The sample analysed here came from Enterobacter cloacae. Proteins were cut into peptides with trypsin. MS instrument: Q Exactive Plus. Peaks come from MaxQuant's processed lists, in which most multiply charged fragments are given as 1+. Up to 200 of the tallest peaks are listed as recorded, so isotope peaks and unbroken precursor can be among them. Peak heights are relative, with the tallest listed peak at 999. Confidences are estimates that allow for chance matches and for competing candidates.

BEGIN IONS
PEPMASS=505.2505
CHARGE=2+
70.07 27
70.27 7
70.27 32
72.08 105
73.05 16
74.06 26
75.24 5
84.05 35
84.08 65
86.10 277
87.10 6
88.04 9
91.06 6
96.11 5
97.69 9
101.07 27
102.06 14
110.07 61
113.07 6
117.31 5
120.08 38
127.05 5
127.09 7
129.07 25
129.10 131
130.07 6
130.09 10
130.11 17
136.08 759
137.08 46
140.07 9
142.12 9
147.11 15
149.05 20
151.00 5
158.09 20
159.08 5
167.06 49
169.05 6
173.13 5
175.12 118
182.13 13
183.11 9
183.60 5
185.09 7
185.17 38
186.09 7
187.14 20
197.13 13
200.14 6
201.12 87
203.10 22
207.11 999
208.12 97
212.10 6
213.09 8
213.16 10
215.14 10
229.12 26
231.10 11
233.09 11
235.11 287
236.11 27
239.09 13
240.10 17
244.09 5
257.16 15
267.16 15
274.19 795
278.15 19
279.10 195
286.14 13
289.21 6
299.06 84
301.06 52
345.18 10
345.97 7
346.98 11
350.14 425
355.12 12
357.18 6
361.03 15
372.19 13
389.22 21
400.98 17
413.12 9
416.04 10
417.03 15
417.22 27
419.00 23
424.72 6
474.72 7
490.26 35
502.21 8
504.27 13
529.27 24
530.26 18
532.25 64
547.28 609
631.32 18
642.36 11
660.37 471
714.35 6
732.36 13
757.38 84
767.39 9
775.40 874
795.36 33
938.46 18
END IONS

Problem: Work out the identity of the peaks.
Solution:
y(1) +R: 175.12
y(2) +V: 274.19
y(3) +D: 389.22
y(4) +T: 490.26
y(5) +G: 547.28
y(6) +L: 660.37
y(7) +D: 775.40
y(8) +Y: 938.46
b(2) +AY: 235.11
b(3) +D: 350.14
y(1)-NH3: 158.09
y(2)-NH3: 257.16
y(3)-NH3: 372.19
y(5)-H2O: 529.27
y(5)-NH3: 530.26
y(6)-H2O: 642.36
y(7)-H2O: 757.38
a(2): 207.11
int. GT: 159.08
int. DL-CO: 201.12
int. DL: 229.12
int. YD: 279.10
int. DLG: 286.14
immonium V: 72.08
immonium T: 74.06
immonium L/I: 86.10
immonium D: 88.04
immonium Y: 136.08
immonium L/I 13C: 87.10
immonium Y 13C: 137.08
a(2) 13C: 208.12
b(2) 13C: 236.11

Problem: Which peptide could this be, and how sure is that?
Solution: AYDLGTDVR
Chance of being right: 0.99
Next best: none close

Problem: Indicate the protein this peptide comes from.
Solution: DNA-directed RNA polymerase subunit beta (rpoB, A0A3R8YZ93), residues 1148 to 1156; number of other genes with the same peptide: 1.

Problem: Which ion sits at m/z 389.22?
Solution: m/z 389.22 = y(3); the last 3 residues (DVR), charge 1+.

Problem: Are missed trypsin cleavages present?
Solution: There are none.